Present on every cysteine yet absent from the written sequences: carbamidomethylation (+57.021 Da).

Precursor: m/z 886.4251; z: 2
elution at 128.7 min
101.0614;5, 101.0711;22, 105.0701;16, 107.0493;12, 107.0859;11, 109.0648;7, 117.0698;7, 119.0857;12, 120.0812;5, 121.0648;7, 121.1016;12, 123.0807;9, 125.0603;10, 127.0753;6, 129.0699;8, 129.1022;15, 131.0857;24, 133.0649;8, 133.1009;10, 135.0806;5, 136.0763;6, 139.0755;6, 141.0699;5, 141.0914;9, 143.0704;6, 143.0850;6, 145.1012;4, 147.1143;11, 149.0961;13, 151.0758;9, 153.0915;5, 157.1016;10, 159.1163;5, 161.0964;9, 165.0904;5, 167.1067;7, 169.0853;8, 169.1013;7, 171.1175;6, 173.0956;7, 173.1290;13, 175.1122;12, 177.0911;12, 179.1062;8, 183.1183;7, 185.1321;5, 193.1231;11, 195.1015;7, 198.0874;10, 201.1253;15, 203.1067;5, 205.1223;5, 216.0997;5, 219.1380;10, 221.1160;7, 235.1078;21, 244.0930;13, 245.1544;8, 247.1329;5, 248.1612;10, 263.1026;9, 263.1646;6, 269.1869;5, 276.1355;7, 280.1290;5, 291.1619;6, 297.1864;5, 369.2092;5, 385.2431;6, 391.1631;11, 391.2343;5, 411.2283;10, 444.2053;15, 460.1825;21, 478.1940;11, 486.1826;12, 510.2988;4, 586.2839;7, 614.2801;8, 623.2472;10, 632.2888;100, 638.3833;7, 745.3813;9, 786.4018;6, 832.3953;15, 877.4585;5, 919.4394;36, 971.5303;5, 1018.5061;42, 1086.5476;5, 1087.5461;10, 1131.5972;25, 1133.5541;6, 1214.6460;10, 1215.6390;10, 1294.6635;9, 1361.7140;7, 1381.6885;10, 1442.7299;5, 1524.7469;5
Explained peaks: 632.2888: y(6); 1018.5061: y(10); 919.4394: y(9); 1131.5972: y(11); 101.0711: Imm-Q; 460.1825: b(4)-H2O; 235.1078: a(2); 129.1022: y(1)-H2O; 832.3953: y(8); 486.1826: internal PGS[Formyl]TD; 391.1631: b(3); 478.1940: b(4); 147.1143: y(1); 623.2472: b(5)-H2O; 1381.6885: y(13); 1294.6635: y(12); 263.1026: b(2); 745.3813: y(7); 614.2801: y(6)-H2O; 136.0763: Imm-Y; 120.0812: Imm-F
Best match: DFQSYIVSSLPGS[Formyl]TDK (45%) or DFQSYIVSSLPGST[Formyl]DK (40%)
Protein: Cytochrome b-c1 complex subunit 1, mitochondrial (COR1, P07256)
Measured neutral mass: 1770.836 Da

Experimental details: Sample origin: Saccharomyces cerevisiae. Recorded for this sample: material: mitochondria. Peptides were generated by digestion with trypsin. Run on Orbitrap Exploris 480.